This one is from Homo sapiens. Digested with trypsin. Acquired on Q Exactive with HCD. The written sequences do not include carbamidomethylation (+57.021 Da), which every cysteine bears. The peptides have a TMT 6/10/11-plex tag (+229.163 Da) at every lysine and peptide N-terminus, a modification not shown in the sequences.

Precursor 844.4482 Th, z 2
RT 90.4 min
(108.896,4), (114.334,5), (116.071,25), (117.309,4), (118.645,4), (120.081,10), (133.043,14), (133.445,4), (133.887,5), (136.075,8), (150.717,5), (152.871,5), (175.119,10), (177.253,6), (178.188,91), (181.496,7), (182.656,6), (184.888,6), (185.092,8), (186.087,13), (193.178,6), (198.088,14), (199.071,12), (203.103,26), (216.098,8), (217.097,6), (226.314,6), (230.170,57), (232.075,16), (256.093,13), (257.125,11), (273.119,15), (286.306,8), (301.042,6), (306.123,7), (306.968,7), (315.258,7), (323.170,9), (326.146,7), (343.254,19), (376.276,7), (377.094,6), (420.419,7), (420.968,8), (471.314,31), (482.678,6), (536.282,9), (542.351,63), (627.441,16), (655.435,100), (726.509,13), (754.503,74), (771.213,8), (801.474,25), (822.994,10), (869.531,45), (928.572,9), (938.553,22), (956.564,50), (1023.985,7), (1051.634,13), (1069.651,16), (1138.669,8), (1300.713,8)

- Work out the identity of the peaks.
    116.071 y1 +P
  203.103 y2 +S
  343.254 b1 +L
  471.314 b2 +Q
  542.351 b3 +A
  655.435 b4 +L
  754.503 b5 +V
  869.531 b6 +N(deam)
  956.564 b7 +S
  1069.651 b8 +L
  1300.713 b10 +CA
  185.092 y2-H2O
  938.553 b7-H2O
  1051.634 b8-H2O
  315.258 a1
  627.441 a4
  726.509 a5
  928.572 a7
  186.087 internal GQ
  198.088 internal QS-H2O
  216.098 internal QS
  232.075 internal CA
  257.125 internal AGQ
  273.119 internal GQS
  133.043 imm(C(cam))
  230.170 tag ion

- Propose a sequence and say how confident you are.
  {"LQALVN(deam)SLCAGQSP": "high, 99%"}